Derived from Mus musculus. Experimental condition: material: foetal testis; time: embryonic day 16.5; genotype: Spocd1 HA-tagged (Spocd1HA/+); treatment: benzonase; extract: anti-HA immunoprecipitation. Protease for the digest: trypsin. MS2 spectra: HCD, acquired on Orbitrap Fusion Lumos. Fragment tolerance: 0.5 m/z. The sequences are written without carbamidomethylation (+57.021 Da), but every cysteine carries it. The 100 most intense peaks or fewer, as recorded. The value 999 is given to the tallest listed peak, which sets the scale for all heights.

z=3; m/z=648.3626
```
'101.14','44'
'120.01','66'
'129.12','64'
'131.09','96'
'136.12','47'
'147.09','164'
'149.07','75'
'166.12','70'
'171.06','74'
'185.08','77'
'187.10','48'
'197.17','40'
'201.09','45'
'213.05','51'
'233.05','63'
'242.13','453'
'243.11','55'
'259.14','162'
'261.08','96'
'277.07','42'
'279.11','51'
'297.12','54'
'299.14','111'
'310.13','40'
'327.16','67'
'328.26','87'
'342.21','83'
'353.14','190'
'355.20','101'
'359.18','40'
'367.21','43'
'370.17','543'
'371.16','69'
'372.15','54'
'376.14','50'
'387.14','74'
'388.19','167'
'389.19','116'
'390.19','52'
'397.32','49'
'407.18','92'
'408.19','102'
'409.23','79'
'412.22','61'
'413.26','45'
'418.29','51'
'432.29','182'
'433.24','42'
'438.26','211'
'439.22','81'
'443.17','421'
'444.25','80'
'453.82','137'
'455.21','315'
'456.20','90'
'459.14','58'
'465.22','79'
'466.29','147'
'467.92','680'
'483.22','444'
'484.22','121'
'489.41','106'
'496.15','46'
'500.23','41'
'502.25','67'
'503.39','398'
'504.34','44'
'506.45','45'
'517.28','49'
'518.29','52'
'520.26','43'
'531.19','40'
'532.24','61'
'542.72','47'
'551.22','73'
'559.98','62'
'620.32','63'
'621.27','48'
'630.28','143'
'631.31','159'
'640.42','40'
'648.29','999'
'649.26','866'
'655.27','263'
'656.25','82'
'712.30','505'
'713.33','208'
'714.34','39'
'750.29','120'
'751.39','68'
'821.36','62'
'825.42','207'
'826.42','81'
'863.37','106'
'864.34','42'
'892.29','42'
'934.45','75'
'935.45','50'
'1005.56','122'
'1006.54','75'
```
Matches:
1) GGPRPDGILAALLGPDPAQK (confidence 0.95)
Chemical formula: C86H143N25O26
Error: +1.2 ppm
Matched intensity: 32%
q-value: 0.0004
Organism: Mus musculus
Order taken from the database: G1-P5, D6-I8, P15-D16, P17-Q19
Interpreted peaks:
147.09: y_1
443.17: y_4
655.27: y_6
712.30: y_7
825.42: y_8
465.22: b_5
233.05: b_5 2+
750.29: b_8
863.37: b_9
432.29: b_9 2+
934.45: b_10
467.92: b_10 2+
1005.56: b_11
503.39: b_11 2+
559.98: b_12 2+
328.26: y_6 2+ or y_3-H2O
444.25: y_4 isotope
656.25: y_6 isotope
713.33: y_7 isotope
751.39: b_8 isotope
826.42: y_8 isotope
864.34: b_9 isotope
935.45: b_10 isotope
1006.54: b_11 isotope